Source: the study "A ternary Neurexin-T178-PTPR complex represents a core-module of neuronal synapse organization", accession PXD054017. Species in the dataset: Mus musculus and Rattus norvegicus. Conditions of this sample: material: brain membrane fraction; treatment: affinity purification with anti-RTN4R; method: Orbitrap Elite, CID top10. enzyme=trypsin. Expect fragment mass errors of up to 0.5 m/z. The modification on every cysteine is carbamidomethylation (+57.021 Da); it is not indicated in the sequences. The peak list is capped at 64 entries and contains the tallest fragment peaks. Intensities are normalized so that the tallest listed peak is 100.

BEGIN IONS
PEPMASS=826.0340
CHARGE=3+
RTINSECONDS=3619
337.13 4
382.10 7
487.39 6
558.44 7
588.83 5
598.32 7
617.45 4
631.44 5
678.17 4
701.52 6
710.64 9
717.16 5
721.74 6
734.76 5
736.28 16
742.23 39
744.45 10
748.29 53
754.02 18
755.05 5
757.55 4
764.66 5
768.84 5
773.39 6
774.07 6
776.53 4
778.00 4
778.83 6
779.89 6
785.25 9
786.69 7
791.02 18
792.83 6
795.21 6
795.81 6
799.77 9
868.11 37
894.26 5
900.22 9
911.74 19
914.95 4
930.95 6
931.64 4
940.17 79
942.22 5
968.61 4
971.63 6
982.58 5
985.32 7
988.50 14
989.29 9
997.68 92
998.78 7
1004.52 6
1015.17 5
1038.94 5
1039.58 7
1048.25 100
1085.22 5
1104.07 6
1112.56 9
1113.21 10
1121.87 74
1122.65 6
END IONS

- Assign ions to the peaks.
  382.10 -> b_3, 487.39 -> y_4, 558.44 -> y_5, 588.83 -> y_11(2+), 598.32 -> b_5, 617.45 -> y_12(2+), 710.64 -> y_13(2+), 736.28 -> b_14-H2O(2+) or b_14-NH3(2+), 742.23 -> b_7, 744.45 -> y_7, 748.29 -> y_21(3+), 754.02 -> y_14(2+), 868.11 -> y_16(2+), 911.74 -> y_17(2+), 940.17 -> y_18(2+), 988.50 -> y_9, 997.68 -> y_19(2+), 1048.25 -> y_20(2+), 1112.56 -> y_21-H2O(2+), 1121.87 -> y_21(2+)

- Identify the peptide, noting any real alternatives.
  SFFTDGSLDSWGTSEDADAPSKR, very strong

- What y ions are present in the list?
  y4, y5, y7, y9, y11, y12, y13, y14, y16, y17, y18, y19, y20 and y21.

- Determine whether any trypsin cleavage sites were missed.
  Yes: after K22 (1 in all).